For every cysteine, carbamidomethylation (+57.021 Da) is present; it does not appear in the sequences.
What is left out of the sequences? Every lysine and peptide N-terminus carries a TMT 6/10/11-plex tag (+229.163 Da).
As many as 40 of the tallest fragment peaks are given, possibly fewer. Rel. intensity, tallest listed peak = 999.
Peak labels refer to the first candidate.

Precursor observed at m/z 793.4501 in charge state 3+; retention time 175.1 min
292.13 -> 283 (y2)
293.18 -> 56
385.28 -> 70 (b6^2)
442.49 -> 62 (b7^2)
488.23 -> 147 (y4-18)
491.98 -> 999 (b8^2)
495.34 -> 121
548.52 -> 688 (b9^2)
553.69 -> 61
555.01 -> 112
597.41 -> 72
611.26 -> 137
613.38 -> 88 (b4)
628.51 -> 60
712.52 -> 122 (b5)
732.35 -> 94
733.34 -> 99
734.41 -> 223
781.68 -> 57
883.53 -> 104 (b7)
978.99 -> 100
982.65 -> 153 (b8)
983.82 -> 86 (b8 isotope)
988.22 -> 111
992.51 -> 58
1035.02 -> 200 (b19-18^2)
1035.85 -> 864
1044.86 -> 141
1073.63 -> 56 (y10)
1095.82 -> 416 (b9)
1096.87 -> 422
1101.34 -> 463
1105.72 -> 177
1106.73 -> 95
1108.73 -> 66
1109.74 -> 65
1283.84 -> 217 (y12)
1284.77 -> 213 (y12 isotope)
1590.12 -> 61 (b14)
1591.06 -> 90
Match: AQLAVGNVLPIGNLPEGTIIC (prob. 90%)
Theoretical neutral mass: 2377.3242 Da; Error: +1.8 ppm; Share of listed intensity explained: 51%; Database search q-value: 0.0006; Species: Paratrimastix pyriformis; Order not fixed by the main ion series: A1-A4, P10-I11, G12-L14, P15-I19, I20-C21

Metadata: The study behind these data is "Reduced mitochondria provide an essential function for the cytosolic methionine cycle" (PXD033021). Species: Paratrimastix pyriformis. Recorded for this sample: material: cells; tmt channels: differential centrifugation subcellular fractions (LOPIT). Cleavage enzyme: trypsin. Peptides were fragmented with CID and the spectra were recorded on Orbitrap Fusion. Fragment masses are of low resolution, good to about 0.5 m/z.